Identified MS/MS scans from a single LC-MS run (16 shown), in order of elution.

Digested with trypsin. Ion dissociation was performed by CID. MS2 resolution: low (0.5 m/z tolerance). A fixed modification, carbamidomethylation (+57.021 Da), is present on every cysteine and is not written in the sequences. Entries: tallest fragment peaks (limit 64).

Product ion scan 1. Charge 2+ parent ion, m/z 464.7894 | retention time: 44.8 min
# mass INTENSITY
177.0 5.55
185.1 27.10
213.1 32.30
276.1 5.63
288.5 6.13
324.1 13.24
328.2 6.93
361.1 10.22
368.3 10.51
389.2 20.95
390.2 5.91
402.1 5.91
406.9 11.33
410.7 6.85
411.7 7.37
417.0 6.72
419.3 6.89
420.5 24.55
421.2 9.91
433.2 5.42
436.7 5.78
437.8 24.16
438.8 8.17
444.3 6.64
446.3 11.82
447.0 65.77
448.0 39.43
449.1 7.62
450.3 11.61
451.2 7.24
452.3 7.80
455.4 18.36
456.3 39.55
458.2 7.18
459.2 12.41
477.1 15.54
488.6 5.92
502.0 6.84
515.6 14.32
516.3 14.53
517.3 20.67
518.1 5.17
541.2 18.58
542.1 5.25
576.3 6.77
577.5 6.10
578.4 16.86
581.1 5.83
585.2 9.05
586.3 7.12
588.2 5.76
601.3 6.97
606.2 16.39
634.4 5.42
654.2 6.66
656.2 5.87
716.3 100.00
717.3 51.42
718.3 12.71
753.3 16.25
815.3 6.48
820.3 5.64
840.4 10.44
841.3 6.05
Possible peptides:
* IVDVLLEK (prob. 95%)
Peak identities: 276.1 is y2 | 389.2 is y3 | 601.3 is y5 | 716.3 is y6 | 213.1 is b2 | 328.2 is b3 | 185.1 is a2 | 390.2 is y3 13C | 717.3 is y6 13C

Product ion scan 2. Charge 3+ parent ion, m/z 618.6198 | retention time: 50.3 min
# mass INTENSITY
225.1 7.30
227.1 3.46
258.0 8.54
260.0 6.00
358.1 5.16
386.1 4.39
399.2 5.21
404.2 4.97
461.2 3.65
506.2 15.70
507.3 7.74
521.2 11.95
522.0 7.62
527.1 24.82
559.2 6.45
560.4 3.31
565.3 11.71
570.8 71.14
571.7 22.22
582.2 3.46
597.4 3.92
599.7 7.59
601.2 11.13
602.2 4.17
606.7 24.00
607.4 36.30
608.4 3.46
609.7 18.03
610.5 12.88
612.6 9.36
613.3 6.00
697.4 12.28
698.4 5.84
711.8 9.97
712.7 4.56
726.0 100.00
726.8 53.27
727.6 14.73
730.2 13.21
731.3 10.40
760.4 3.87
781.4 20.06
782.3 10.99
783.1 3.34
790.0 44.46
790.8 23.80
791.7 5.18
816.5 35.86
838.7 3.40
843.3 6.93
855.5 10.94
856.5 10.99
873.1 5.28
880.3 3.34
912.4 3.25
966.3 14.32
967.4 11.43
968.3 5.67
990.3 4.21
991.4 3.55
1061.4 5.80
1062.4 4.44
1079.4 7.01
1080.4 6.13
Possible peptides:
* GSMQGCCSILFTLHSR (prob. 99%)
Peak identities: 399.2 is y3 | 613.3 is y5 | 760.4 is y6 | 697.4 is y11++ | 726.0 is y12++ | 790.0 is y13++ | 527.1 is y13+++ | 570.8 is y14+++ | 404.2 is b4 | 461.2 is b5 | 856.5 is y7-NH3 | 258.0 is b3-H2O | 386.1 is b4-H2O | 855.5 is y14++ or y7-H2O

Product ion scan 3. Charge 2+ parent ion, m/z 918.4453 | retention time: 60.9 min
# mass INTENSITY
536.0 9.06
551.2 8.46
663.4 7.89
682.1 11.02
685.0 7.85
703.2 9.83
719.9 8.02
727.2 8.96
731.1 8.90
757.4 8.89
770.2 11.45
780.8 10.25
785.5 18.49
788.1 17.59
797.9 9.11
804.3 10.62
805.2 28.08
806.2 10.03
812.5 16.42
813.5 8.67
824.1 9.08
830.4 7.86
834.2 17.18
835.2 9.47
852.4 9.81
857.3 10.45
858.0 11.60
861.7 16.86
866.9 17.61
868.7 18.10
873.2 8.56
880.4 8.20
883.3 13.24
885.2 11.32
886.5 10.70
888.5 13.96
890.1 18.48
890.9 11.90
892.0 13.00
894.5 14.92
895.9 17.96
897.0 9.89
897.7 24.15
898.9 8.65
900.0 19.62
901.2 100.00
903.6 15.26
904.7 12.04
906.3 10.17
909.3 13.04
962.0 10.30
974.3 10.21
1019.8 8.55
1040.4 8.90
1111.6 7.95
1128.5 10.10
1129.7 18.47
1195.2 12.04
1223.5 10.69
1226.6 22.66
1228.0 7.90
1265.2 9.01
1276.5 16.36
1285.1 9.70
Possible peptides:
* LLKEEFGFDDAFNYK (prob. 90%)
Peak identities: 757.4 is y6 | 1223.5 is y10 | 909.3 is precursor-H2O++

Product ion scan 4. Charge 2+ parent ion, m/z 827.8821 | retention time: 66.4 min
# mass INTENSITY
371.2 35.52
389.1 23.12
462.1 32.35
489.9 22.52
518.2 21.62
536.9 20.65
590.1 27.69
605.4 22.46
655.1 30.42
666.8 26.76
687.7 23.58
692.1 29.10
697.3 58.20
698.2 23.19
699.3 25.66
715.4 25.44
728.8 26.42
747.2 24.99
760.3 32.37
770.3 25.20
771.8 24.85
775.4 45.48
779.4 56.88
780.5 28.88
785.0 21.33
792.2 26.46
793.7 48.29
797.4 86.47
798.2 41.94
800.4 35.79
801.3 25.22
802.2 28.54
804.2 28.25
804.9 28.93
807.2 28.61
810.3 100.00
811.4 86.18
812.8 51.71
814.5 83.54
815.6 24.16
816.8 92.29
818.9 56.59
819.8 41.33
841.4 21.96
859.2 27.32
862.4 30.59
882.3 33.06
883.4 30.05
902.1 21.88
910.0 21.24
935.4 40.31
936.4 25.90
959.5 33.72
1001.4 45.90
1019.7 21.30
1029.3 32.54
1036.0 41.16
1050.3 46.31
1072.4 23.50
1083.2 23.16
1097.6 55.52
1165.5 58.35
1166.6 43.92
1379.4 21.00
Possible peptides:
* YVNIDDCWAELTR (prob. 99%)
Peak identities: 389.1 is y3 | 518.2 is y4 | 775.4 is y6 | 935.4 is y7 | 1050.3 is y8 | 1165.5 is y9 | 605.4 is b5 | 1379.4 is b11 | 818.9 is precursor-H2O++ | 936.4 is y7 13C | 1166.6 is y9 13C

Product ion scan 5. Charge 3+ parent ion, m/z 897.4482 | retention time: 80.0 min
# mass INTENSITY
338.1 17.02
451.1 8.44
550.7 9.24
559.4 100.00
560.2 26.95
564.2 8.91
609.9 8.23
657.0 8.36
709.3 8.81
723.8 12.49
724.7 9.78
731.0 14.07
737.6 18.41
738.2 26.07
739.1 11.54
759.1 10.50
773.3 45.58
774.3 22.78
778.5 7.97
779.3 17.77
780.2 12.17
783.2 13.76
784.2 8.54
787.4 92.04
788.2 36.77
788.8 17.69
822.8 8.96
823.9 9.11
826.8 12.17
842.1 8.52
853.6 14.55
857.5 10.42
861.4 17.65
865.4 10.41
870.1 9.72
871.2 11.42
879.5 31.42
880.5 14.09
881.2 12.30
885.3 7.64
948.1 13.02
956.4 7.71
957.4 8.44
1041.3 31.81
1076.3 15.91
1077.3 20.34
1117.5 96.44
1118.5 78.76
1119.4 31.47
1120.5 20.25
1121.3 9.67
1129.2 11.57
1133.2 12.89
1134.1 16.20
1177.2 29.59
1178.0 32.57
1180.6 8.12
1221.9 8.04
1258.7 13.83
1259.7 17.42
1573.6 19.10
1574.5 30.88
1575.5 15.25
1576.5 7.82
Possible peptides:
* DFYIAGESYAGHYVPQLSQLIYR (prob. 99%)
Peak identities: 338.1 is y2 | 451.1 is y3 | 564.2 is y4 | 779.3 is y6 | 1117.5 is y9 | 759.1 is y12++ | 822.8 is y14++ | 948.1 is y16++ | 1041.3 is y18++ | 1076.3 is y19++ | 1133.2 is y20++ | 738.2 is b13++ | 1573.6 is b14 | 956.4 is b17++ | 1177.2 is b21++ | 1258.7 is b22++ | 826.8 is b15-H2O++ | 559.4 is y9++ or b10++ | 787.4 is b14++ or y13++ | 1118.5 is y9 13C

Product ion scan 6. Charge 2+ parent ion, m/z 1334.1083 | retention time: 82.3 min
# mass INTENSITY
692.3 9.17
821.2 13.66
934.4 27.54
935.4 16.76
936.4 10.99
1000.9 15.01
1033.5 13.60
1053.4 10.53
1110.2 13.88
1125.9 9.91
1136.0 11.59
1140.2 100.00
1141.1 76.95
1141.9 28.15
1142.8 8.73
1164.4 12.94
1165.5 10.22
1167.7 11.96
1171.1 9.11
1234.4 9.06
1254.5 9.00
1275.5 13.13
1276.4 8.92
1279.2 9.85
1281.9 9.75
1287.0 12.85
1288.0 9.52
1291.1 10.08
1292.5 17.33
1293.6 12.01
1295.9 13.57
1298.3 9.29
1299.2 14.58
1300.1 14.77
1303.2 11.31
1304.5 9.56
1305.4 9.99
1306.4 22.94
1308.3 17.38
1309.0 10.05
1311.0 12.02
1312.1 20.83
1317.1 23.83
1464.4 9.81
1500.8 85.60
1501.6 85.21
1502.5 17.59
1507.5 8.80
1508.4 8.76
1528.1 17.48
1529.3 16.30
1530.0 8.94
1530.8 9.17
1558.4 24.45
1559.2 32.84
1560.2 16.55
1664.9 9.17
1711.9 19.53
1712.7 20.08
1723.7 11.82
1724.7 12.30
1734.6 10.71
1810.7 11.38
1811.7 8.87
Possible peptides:
* YQQAFGYSSEDVQMVIESMAAQGK (prob. 90%)
Peak identities: 692.3 is y7 | 821.2 is y8 | 934.4 is y9 | 1033.5 is y10 | 1164.4 is y11 | 1292.5 is y12 | 1275.5 is y12-NH3 | 935.4 is y9 13C | 1165.5 is y11 13C | 1293.6 is y12 13C

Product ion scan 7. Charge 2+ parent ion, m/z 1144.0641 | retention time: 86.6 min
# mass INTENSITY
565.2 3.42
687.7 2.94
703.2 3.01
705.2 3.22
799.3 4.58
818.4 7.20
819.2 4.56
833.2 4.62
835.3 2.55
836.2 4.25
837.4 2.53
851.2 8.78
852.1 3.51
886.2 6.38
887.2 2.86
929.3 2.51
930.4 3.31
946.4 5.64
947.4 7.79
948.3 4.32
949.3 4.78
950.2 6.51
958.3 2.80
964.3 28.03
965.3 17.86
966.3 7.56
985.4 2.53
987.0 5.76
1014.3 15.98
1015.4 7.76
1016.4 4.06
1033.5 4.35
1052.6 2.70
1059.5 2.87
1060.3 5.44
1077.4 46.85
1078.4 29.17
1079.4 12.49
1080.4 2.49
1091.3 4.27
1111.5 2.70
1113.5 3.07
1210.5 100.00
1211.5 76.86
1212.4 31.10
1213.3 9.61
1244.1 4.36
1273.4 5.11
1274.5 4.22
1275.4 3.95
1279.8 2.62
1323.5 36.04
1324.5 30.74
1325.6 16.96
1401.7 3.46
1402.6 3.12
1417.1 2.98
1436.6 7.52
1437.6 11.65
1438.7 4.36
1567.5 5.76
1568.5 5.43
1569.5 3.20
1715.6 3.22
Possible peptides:
* LAMQEFMILPVGASSFSEAMK (prob. 90%)
Peak identities: 565.2 is y5 | 799.3 is y7 | 886.2 is y8 | 1014.3 is y10 | 1113.5 is y11 | 1210.5 is y12 | 1323.5 is y13 | 1436.6 is y14 | 851.2 is b7 | 964.3 is b8 | 1077.4 is b9 | 1273.4 is b11 | 1401.7 is b13 | 703.2 is b6-NH3 | 833.2 is b7-H2O | 946.4 is b8-H2O | 947.4 is b8-NH3 | 1059.5 is b9-H2O | 1060.3 is b9-NH3 | 852.1 is b7 13C | 887.2 is y8 13C | 948.3 is b8-NH3 13C | 965.3 is b8 13C | 1015.4 is y10 13C | 1078.4 is b9 13C | 1211.5 is y12 13C | 1274.5 is b11 13C | 1324.5 is y13 13C | 1402.6 is b13 13C

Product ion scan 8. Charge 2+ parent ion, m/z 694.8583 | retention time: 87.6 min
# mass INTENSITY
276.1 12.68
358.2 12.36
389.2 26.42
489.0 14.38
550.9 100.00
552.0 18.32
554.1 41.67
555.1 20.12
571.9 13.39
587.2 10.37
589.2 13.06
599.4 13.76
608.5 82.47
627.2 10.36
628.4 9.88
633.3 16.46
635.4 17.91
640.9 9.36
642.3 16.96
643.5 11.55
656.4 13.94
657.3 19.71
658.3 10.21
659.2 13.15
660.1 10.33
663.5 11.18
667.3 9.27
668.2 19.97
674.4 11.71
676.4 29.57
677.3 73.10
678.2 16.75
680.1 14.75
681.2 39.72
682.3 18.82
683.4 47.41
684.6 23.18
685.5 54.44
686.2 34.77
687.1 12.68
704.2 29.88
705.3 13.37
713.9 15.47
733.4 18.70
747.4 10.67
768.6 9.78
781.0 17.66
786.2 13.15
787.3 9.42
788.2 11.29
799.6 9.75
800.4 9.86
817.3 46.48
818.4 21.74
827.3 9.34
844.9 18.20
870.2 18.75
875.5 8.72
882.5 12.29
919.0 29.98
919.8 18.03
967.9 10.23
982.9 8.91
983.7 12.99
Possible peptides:
* (ac)-MDPSVLDSIITR (prob. 99%)
Peak identities: 276.1 is y2 | 389.2 is y3 | 589.2 is y5 | 704.2 is y6 | 817.3 is y7 | 550.9 is y10++ | 608.5 is y11++ | 800.4 is b7 | 554.1 is b5-H2O | 667.3 is b6-H2O | 685.5 is precursor-H2O++ | 555.1 is b5-H2O 13C | 705.3 is y6 13C | 818.4 is y7 13C

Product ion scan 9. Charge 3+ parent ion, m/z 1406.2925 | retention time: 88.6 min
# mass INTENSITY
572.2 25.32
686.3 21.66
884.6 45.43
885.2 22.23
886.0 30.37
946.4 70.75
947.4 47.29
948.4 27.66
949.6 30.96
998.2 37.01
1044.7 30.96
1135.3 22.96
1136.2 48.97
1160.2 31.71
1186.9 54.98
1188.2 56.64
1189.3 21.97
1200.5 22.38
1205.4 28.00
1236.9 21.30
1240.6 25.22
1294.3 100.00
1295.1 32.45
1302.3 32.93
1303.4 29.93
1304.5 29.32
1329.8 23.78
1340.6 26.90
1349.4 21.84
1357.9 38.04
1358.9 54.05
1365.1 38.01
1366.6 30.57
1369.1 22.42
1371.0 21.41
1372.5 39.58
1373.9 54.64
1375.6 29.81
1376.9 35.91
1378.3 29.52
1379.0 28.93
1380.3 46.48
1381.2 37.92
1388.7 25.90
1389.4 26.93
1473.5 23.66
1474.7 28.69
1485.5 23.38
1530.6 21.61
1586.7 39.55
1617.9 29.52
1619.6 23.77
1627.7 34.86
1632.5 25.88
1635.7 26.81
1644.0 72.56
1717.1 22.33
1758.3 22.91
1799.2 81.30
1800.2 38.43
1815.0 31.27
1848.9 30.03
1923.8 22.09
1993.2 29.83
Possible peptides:
* YGQSSVYFDLNDLENTTGQWDFYGNDGPSPYNPLQSK (prob. 90%)
Peak identities: 572.2 is y5 | 686.3 is y6 | 946.4 is y8 | 1302.3 is y12 | 1473.5 is y14 | 1135.3 is y20++ | 1236.9 is y22++ | 1357.9 is y24++ | 1717.1 is y30++ | 1389.4 is b12 | 1372.5 is b23++ | 1619.6 is y15-NH3 | 1485.5 is b13-NH3 | 1160.2 is b10 or b20++ | 1349.4 is y24-NH3++ or y24-H2O++ | 947.4 is y8 13C | 1303.4 is y12 13C

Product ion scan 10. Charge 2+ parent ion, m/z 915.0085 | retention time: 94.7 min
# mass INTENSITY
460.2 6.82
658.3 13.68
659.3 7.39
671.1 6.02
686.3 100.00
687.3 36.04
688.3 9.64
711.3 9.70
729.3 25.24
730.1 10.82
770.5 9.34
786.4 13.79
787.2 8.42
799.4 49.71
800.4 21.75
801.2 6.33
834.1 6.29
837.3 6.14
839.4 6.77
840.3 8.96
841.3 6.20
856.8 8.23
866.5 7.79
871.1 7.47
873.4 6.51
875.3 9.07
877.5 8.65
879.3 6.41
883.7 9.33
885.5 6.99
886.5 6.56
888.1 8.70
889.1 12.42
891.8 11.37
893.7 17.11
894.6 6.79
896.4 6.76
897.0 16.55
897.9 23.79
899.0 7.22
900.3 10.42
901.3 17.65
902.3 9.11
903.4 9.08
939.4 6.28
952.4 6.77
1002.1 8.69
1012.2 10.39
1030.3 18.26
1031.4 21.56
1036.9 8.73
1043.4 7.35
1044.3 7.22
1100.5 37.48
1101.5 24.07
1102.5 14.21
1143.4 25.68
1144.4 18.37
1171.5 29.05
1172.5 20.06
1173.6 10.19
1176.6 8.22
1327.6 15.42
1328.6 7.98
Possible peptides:
* WAMLGVAGMLLPEVLTK (prob. 90%)
Peak identities: 460.2 is y4 | 686.3 is y6 | 799.4 is y7 | 1043.4 is y9 | 1100.5 is y10 | 1171.5 is y11 | 1327.6 is y13 | 658.3 is b6 | 729.3 is b7 | 1030.3 is b10 | 1143.4 is b11 | 711.3 is b7-H2O | 786.4 is y15++ or b8 | 659.3 is b6 13C | 687.3 is y6 13C | 730.1 is b7 13C | 800.4 is y7 13C | 1101.5 is y10 13C | 1144.4 is b11 13C | 1172.5 is y11 13C | 1328.6 is y13 13C

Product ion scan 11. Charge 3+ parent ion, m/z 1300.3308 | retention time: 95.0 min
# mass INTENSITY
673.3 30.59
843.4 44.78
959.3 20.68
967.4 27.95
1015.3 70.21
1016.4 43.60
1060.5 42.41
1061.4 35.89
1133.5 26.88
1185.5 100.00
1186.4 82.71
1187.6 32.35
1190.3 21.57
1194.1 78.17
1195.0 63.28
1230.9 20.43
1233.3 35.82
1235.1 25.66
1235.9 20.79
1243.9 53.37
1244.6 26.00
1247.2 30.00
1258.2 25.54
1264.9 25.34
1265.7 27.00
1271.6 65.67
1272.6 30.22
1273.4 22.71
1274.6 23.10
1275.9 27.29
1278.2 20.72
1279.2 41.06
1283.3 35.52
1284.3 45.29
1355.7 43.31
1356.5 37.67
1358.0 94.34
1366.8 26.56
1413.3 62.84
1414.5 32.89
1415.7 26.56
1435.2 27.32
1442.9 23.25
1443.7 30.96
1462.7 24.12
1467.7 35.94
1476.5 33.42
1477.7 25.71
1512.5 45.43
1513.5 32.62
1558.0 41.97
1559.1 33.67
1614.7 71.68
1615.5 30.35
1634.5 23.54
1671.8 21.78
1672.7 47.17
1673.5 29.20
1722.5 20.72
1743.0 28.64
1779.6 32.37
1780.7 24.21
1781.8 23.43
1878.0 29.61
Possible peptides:
* LGLSSVDLYQLHWPGIWGNEGYIDGLGDAVEQGLVK (prob. 90%)
Peak identities: 673.3 is y6 | 843.4 is y8 | 1015.3 is y10 | 1185.5 is y12 | 967.4 is y19++ | 1060.5 is y20++ | 1194.1 is y23++ | 1355.7 is y25++ | 1476.5 is y27++ | 1558.0 is y28++ | 1614.7 is y29++ | 1671.8 is y30++ | 1512.5 is b13 | 1133.5 is b20++ | 1358.0 is b24++ | 1442.9 is b26++ | 1278.2 is y24-H2O++ | 1235.1 is b22-NH3++ or b22-H2O++ | 1243.9 is b22++ or y34+++ | 1462.7 is b27-NH3++ or b27-H2O++ | 1016.4 is y10 13C | 1186.4 is y12 13C | 1513.5 is b13 13C

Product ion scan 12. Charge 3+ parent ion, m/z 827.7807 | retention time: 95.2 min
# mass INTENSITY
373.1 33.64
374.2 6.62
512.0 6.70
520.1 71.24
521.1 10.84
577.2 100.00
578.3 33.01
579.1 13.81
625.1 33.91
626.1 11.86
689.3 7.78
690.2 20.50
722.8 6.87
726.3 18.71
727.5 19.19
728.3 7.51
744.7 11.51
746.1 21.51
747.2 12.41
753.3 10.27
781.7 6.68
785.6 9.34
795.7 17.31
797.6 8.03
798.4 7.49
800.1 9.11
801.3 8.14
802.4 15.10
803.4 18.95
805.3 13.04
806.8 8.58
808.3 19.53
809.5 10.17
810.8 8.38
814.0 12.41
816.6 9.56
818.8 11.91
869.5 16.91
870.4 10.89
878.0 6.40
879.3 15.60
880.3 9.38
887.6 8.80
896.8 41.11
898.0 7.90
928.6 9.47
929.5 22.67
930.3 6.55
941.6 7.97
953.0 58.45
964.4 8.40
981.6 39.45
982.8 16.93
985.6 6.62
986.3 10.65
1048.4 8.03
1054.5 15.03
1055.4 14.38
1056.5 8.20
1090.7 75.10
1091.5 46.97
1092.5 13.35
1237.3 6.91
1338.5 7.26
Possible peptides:
* SDVPIITPGELAEADGLLLGFPTR (prob. 90%)
Peak identities: 373.1 is y3 | 520.1 is y4 | 577.2 is y5 | 690.2 is y6 | 803.4 is y7 | 985.6 is y19++ | 1090.7 is y21++ | 512.0 is b5 | 625.1 is b6 | 726.3 is b7 | 896.8 is b18++ | 953.0 is b19++ | 981.6 is b20++ | 869.5 is y17-H2O++ | 805.3 is b8-H2O | 887.6 is b18-H2O++ | 374.2 is y3 13C | 521.1 is y4 13C | 578.3 is y5 13C | 626.1 is b6 13C

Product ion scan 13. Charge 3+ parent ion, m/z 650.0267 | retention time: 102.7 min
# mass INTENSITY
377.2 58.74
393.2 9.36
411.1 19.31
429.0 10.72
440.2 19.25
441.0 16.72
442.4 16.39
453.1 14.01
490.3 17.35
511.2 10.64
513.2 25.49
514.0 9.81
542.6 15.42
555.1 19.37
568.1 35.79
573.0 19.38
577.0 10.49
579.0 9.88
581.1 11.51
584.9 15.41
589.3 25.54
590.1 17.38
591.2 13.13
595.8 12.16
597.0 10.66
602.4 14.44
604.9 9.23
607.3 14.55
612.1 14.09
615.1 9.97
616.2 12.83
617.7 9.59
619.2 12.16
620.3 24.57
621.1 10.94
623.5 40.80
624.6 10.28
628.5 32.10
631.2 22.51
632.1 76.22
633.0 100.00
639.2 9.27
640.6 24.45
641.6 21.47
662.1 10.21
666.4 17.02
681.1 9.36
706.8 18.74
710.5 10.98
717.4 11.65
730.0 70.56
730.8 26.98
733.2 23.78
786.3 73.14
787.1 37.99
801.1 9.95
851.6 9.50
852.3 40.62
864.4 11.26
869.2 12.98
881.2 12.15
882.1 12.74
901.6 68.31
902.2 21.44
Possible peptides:
* VLMENLAIEAFQVLMVK (prob. 90%)
Peak identities: 377.2 is y3 | 490.3 is y4 | 717.4 is y6 | 864.4 is y7 | 730.0 is b13++ | 786.3 is b14++ | 852.3 is b15++ | 901.6 is b16++ | 589.3 is y5 or y10++

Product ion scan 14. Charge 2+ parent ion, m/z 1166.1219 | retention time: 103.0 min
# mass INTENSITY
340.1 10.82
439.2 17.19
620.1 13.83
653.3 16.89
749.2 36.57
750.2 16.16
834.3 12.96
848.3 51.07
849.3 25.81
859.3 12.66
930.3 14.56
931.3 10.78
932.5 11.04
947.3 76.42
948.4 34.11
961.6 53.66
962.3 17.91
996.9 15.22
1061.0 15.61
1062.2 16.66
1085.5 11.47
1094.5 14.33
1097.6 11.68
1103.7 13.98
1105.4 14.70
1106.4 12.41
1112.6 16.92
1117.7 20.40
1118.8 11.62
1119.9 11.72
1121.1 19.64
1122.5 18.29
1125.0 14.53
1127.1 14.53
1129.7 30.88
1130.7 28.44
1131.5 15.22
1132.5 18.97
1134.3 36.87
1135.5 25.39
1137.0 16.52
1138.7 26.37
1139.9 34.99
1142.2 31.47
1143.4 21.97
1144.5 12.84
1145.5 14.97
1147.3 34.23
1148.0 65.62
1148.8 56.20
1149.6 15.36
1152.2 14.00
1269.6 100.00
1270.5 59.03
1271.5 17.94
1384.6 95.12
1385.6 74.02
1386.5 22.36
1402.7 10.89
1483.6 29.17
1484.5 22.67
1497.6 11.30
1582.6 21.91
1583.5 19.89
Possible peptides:
* (pyro)-QLNAPLEVVDPEIADIIELEK (prob. 90%)
Peak identities: 859.3 is y7 | 1269.6 is y11 | 1384.6 is y12 | 1483.6 is y13 | 1582.6 is y14 | 961.6 is y17++ | 996.9 is y18++ | 620.1 is b6 | 749.2 is b7 | 848.3 is b8 | 947.3 is b9 | 930.3 is y8 or b9-NH3 | 750.2 is b7 13C | 849.3 is b8 13C | 948.4 is b9 13C | 1270.5 is y11 13C | 1385.6 is y12 13C | 1484.5 is y13 13C | 1583.5 is y14 13C

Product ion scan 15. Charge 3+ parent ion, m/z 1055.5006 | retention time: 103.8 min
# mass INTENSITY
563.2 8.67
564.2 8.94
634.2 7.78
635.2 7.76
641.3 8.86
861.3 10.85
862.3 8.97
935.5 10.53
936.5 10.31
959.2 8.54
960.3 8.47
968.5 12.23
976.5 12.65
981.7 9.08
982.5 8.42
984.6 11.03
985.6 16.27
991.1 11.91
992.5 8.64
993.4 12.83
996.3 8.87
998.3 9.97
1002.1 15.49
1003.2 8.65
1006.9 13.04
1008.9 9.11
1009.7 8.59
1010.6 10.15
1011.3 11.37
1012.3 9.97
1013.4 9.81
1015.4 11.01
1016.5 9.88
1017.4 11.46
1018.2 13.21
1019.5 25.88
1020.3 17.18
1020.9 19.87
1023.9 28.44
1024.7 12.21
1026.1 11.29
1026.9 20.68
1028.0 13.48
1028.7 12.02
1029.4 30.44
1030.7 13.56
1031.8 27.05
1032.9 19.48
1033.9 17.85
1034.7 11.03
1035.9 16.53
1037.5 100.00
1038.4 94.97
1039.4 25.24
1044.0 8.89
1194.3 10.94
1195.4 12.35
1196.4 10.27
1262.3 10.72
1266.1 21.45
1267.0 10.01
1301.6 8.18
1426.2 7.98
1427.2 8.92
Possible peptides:
* SLLPMVNPDDVVFGGWDISNM(ox)NLADAMAR (prob. 85%)
Peak identities: 563.2 is y5 | 634.2 is y6 | 861.3 is y8 | 992.5 is y18++ | 1426.2 is y26++ | 641.3 is b6 | 1266.1 is b23++ | 1301.6 is b24++

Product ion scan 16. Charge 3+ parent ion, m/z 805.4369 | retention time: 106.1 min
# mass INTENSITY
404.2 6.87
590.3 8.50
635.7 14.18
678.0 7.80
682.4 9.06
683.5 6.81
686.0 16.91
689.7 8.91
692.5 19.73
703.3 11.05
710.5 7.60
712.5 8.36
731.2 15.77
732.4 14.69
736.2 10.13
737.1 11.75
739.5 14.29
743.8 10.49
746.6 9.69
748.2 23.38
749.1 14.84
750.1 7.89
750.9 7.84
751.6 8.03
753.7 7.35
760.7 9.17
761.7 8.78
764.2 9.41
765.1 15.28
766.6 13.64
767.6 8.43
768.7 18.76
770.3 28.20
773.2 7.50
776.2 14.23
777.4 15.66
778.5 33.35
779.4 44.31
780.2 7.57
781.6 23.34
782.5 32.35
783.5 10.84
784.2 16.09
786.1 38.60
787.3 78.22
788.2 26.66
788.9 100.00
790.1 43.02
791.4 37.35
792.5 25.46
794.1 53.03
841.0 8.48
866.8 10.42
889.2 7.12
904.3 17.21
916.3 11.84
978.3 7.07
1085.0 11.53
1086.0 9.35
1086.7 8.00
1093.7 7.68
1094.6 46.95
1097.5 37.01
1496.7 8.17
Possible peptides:
* NIWANDLATSLALLQSLEGTVGK (prob. 90%)
Peak identities: 404.2 is y4 | 590.3 is y6 | 703.3 is y7 | 790.1 is y8 | 794.1 is y16++ | 635.7 is b12++ | 692.5 is b13++ | 1496.7 is b14 | 1097.5 is b21-H2O++